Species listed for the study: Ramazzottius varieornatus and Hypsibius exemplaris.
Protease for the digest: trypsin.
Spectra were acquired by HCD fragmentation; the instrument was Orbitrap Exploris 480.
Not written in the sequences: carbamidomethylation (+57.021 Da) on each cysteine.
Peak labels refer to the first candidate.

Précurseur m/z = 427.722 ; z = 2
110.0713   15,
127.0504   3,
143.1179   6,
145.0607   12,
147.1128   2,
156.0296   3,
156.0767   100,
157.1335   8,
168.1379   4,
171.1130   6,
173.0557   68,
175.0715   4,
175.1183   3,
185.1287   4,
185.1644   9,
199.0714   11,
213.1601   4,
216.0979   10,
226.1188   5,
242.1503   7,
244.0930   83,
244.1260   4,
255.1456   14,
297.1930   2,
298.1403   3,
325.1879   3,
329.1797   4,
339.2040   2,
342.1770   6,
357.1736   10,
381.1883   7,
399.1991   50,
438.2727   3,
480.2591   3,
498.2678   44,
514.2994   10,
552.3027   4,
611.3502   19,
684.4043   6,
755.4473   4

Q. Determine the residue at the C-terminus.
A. Histidine [H].

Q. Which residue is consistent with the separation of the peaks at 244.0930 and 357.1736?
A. The gap is 113.0806, which matches leucine or isoleucine (L/I), residue mass 113.0841.

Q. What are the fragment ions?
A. [(110.0713, "imm(H)"), (145.0607, "a2"), (156.0767, "y1"), (157.1335, "internal AL-CO"), (173.0557, "b2"), (185.1287, "internal AL"), (185.1644, "internal LV-CO"), (213.1601, "internal LV"), (216.0979, "a3"), (242.1503, "internal GAL"), (244.0930, "b3"), (255.1456, "y2"), (329.1797, "a4"), (342.1770, "y3"), (357.1736, "b4"), (381.1883, "y4-H2O"), (399.1991, "y4"), (480.2591, "y5-H2O"), (498.2678, "y5"), (611.3502, "y6")]

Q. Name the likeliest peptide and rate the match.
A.
  DGALVGSVH: secure

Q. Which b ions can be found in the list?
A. b2, b3 and b4.